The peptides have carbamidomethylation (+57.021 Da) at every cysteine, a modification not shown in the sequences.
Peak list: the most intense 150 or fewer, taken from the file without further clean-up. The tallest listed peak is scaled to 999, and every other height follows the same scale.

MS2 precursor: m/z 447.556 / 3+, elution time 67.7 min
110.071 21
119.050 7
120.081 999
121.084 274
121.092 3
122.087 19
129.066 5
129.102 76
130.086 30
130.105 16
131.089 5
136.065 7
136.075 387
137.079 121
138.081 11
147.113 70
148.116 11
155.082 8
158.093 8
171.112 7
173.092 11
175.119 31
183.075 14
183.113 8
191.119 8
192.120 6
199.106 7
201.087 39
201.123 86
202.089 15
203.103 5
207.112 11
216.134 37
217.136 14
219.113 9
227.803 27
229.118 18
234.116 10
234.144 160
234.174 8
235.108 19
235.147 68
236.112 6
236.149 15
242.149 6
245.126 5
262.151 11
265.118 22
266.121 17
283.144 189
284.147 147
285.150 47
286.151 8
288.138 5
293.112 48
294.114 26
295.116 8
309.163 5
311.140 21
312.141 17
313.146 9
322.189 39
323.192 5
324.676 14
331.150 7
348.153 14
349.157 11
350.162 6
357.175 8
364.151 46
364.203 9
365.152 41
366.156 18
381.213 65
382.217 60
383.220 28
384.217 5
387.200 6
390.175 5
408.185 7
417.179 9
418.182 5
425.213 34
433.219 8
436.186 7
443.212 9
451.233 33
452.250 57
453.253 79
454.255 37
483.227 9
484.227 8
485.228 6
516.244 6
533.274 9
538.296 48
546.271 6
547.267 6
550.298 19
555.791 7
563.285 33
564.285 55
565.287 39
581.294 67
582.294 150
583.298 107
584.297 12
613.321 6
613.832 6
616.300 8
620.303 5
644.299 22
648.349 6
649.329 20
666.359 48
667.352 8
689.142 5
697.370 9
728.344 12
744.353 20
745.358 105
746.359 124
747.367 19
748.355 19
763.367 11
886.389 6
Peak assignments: y1 at 175.119, y2 at 322.189, y3 at 451.233, y4 at 550.298, y5 at 697.370, y8^2+ at 555.791, y9^2+ at 620.303, b3 at 387.200, b4 at 516.244, b5 at 644.299, y1-NH3 at 158.093, y3-H2O at 433.219, y4-NH3 at 533.274, y8-NH3^2+ at 547.267, a2 at 203.103, immonium F at 120.081, immonium F isotope at 121.084, immonium F 2nd isotope at 122.087, y2 isotope at 323.192
Assignment: TEREQFVEFR
Match confidence: likely
Runners-up: nothing close
Precursor neutral mass: 1339.646 Da
Probable co-eluting peptide: FYEAFSK [z=2] - y1 at 147.113, y2 at 234.144, b2 at 311.140, y3 at 381.213, y4 at 452.250, y5 at 581.294, y6 at 744.353

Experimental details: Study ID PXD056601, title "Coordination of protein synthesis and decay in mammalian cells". Sample organism: Mus musculus. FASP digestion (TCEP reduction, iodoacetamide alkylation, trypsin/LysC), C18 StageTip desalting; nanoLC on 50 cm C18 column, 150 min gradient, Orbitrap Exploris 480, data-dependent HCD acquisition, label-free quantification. Proteolytic enzyme: trypsin. MS instrument: Orbitrap Exploris 480 | fragmentation: HCD.